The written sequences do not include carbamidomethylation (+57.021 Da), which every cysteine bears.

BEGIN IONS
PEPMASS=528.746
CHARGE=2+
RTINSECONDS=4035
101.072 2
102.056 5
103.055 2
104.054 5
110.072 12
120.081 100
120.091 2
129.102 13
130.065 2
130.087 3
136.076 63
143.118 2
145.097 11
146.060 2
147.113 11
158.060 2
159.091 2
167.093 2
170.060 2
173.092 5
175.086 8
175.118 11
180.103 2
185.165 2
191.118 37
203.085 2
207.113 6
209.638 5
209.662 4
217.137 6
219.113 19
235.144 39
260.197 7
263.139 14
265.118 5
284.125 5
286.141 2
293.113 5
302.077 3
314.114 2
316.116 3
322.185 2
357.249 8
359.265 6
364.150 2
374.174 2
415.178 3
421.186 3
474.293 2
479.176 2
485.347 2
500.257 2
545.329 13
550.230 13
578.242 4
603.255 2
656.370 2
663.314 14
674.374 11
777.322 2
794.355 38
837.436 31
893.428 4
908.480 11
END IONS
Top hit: YVMLEMDR
Reliability: secure, 99%
Formula: C45H73N11O14S2 | Matched intensity: 35% | Backbone bonds with an ion: 6 of 7 | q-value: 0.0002 | Precursor neutral mass: 1055.477 Da
Identified fragments: 102.056 imm E, 104.054 imm M, 136.076 imm Y, 175.118 y1, 235.144 a2, 263.139 b2, 374.174 MLE internal, 421.186 y3, 550.230 y4, 663.314 y5, 777.322 y6-NH3, 794.355 y6, 893.428 y7
Apparently also in the isolation window: FAYEADVLK, 2+, precursor 528.27. Ions: 147.113 y1, 219.113 b2, 260.197 y2, 359.265 y3, 474.293 y4, 545.329 y5, 674.374 y6, 837.436 y7

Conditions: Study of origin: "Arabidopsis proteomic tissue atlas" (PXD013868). Sample from Arabidopsis thaliana. Experimental condition: strain: Columbia-0; genotype: wild type. Cleavage enzyme: trypsin. How were the spectra acquired? On Q Exactive HF, using HCD.